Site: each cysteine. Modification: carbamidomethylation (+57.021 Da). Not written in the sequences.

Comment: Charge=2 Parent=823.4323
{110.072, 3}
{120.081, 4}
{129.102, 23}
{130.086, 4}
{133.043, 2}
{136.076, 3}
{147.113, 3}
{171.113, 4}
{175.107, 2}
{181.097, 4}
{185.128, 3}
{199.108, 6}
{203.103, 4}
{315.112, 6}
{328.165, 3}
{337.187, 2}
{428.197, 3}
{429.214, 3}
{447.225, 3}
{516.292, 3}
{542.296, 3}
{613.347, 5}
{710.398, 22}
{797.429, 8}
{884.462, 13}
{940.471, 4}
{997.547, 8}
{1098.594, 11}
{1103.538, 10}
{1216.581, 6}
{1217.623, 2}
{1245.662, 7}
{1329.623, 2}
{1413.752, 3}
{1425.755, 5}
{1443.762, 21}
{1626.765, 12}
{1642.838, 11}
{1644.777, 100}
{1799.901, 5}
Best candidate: TTPTFTLSSPPPYTK(+8.01) 0.99
Modified residues: a heavy SILAC label on K15
Chemical formula: C70[13C]6H116N14[15N]2O24
Precursor error: +0.6 ppm
Explained intensity: 34%
Cleavages seen: 9 of 14
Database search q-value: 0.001
Source protein: Marker of proliferation Ki-67 (MKI67, A0A8V0XI12)
Residues: 739-753
Assignments:
imm F	120.081
imm Y	136.076
a2	175.107
b2	203.103
internal TPTF	447.225
y4	516.292
y5	613.347
y6	710.398
y7	797.429
y8	884.462
y9	997.547
y10	1098.594
y11	1245.662
y13-H2O	1425.755
y13	1443.762

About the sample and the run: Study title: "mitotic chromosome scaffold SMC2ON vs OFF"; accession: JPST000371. The sample was sourced from Gallus gallus. Sample conditions: material: mitotic chromosome scaffold; silac mix: SMC2 on versus SMC2 off. Protease: trypsin. The mass spectrometer used for acquisition was LTQ Orbitrap Velos.